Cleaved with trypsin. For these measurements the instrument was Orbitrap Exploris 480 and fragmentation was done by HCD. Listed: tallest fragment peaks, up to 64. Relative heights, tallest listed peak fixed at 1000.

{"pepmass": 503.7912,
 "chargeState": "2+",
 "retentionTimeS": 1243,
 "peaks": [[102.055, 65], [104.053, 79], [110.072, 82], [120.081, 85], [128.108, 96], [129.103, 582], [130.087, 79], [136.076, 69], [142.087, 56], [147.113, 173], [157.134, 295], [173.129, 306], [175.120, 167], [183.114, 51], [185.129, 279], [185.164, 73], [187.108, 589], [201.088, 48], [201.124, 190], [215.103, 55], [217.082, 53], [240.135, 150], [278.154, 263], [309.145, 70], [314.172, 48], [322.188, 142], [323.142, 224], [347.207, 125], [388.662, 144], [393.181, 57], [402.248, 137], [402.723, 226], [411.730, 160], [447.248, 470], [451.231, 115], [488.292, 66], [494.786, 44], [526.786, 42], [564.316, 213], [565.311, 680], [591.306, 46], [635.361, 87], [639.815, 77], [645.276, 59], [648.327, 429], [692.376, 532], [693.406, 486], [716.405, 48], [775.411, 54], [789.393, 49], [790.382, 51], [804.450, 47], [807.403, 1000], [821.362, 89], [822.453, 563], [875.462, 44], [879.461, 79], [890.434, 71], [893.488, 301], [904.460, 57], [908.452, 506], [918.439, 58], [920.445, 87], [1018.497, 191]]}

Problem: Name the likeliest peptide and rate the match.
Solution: LAEKYNIR
How sure: confident, 99%

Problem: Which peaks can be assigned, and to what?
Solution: imm E at 102.055 | imm Y at 136.076 | a2 at 157.134 | y1 at 175.120 | b2 at 185.129 | b3 at 314.172 | y5²⁺ at 347.207 | y3 at 402.248 | y6-H2O²⁺ at 402.723 | y6²⁺ at 411.730 | y7²⁺ at 447.248 | precursor-H2O²⁺ at 494.786 | y4 at 565.311 | y5 at 693.406 | y6 at 822.453 | y7 at 893.488

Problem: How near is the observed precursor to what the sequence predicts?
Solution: +7.1 ppm, based on a calculated m/z of 503.7876.